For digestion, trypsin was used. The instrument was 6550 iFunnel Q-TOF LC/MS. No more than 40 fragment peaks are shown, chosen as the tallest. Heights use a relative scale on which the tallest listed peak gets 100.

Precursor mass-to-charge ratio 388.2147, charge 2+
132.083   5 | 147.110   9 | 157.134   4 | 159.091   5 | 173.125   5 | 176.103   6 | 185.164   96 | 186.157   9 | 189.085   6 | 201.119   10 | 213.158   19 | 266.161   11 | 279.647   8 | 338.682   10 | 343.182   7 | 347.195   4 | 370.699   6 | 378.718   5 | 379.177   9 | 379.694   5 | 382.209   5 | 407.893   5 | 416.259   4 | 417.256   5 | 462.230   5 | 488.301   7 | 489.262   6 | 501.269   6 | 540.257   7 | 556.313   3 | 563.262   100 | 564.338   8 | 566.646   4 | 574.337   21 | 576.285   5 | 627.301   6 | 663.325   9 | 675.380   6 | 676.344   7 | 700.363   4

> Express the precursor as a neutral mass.
774.415 Da, where the mass equals 2 times (m/z − 1.00728).

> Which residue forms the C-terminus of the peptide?
K = lysine.

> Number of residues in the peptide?
Length: 7 residues.

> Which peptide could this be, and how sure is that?
VISEAEK
Chance of being right: 85%
Runners-up: other, probability 15%

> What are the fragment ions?
  147.110 y1+
  347.195 y3+
  563.262 y5+
  676.344 y6+
  338.682 y6++
  213.158 b2+
  185.164 a2+
  379.694 prec-NH3++

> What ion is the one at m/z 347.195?
The peak at m/z 347.195 is assigned to y3+, which represents the last 3 residues (AEK), charge 1+.

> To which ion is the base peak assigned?
The peak at m/z 563.262 is assigned to y5+, which represents the last 5 residues (SEAEK), charge 1+.

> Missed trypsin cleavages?
None were missed.

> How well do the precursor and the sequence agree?
The calculated m/z is 388.2134, so the error is +3.2 ppm.